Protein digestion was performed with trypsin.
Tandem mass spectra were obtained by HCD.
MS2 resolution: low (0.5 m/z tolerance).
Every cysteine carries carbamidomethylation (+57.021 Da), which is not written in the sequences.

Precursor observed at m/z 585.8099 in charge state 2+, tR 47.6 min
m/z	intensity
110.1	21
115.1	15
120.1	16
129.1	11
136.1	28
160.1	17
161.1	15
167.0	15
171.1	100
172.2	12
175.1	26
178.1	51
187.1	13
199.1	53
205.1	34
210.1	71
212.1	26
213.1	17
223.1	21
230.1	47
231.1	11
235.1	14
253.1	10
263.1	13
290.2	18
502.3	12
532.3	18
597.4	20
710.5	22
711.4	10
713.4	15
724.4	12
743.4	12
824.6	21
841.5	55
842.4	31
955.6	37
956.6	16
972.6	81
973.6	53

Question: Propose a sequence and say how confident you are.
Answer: VVMMIRPNPN
Certainty: high, 99%
Other contenders: n/a

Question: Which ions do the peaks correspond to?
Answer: 115.1 = y1-H2O; 171.1 = a2; 199.1 = b2; 212.1 = y2-H2O; 230.1 = y2; 597.4 = y5; 710.5 = y6; 711.4 = y6 iso1; 713.4 = b6-NH3; 824.6 = y7-NH3; 841.5 = y7; 842.4 = y7 iso1; 972.6 = y8; 973.6 = y8 iso1